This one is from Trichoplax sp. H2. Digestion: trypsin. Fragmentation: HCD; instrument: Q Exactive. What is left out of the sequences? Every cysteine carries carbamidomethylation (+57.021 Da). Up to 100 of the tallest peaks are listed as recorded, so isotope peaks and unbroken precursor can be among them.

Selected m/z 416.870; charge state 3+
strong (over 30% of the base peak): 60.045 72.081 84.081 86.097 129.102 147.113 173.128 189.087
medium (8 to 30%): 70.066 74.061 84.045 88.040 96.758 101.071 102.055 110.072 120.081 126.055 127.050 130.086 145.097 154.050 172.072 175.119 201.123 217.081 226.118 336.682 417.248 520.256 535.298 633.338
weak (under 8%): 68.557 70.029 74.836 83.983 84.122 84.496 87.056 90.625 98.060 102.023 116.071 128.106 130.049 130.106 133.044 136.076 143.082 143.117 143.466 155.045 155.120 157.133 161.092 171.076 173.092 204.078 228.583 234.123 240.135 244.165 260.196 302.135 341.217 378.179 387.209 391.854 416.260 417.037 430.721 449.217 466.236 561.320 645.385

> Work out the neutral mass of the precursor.
1247.588 Da = 3 × (m/z − 1.00728).

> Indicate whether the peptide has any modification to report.
No reportable modification.

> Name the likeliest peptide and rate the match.
SETASTHFNVR
Reliability: confident

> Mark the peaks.
60.05	a1
72.08	immonium V
74.06	immonium T
84.05	immonium E-H2O
87.06	immonium N
102.06	immonium E
110.07	immonium H
120.08	immonium F
175.12	y1
189.09	a2
217.08	b2
302.14	internal ETA
336.68	y5++
387.21	y6++
430.72	y7++
466.24	y8++
535.30	y4
Looks chimeric with: TVLAACAK [z=2] - y1 147.11, b2 201.12, y3 378.18, y4 449.22, y5 520.26, y6 633.34